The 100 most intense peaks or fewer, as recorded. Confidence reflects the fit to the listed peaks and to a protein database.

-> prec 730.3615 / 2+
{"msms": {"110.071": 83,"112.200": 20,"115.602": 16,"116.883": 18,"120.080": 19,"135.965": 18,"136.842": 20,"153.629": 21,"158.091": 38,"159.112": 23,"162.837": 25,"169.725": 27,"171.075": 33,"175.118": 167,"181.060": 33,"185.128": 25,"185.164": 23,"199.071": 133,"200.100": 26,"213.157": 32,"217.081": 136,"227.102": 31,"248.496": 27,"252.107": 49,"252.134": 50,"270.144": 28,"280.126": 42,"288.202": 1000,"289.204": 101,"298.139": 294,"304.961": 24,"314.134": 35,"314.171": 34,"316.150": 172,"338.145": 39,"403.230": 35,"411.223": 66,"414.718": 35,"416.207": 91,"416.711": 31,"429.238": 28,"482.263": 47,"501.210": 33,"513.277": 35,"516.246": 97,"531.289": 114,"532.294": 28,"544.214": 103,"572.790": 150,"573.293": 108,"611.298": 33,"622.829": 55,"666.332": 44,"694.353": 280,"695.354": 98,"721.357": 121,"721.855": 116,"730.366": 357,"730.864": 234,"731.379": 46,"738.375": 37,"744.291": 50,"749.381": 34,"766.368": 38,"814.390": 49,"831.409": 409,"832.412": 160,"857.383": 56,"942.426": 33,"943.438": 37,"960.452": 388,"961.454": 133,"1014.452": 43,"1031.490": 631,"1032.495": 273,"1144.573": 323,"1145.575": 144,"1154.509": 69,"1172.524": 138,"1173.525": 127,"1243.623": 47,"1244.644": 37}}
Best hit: ESVLAEHYQDLR
Estimated confidence: 99%
Chemical formula: C63H98N18O22; Bond coverage: 10 of 11; Source protein: Nucleoside diphosphate kinase, mitochondrial (NME4, O00746); Location: 78-89; Protein's organism: Homo sapiens; Peptide ends: one end was not made by the enzyme; Order not shown by the fragments: E1-S2
Explained peaks: 288.202 y2, 1031.490 y8, 831.409 y6, 960.452 y7, 730.366 p++, 1144.573 y9, 298.139 b3-H2O, 694.353 y5, 1032.495 y8 13C, 730.864 p++ 13C, 316.150 b3, 175.118 y1, 832.412 y6 13C, 572.790 y9++, 1145.575 y9 13C, 1172.524 b10, 217.081 b2, 961.454 y7 13C, 199.071 b2-H2O, 1173.525 b10 13C, 721.357 p-H2O++, 721.855 p-H2O++ 13C, 531.289 y4, 573.293 y9++ 13C, 544.214 int(HYQD), 289.204 y2 13C, 695.354 y5 13C, 516.246 y8++, 416.207 y6++, 110.071 H immonium, 1154.509 b10-H2O, 411.223 b4-H2O, 814.390 y6-NH3, 482.263 b5-H2O, 1243.623 y10, 1014.452 y8-NH3, 338.145 int(AEH), 766.368 b7, 158.091 y1-NH3, 738.375 a7, 943.438 y7-NH3, 513.277 y4-H2O, 403.230 y3, 314.171 int(LAE), 501.210 int(AEHY), 611.298 b6-H2O, 213.157 int(VL), 416.711 y6++ 13C, 429.238 b4, 532.294 y4 13C, 185.128 int(LA), 185.164 int(VL-CO)

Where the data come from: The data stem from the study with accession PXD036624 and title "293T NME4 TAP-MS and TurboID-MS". Sample: Homo sapiens. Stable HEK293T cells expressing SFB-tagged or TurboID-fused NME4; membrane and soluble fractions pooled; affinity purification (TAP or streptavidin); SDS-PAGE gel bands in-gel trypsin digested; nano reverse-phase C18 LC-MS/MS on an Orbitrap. Recorded for this sample: strain: HEK293T; material: cells; treatment: bait: NME4. The enzyme used for digestion was trypsin. Tandem mass spectra were obtained on Q Exactive HF by means of HCD fragmentation.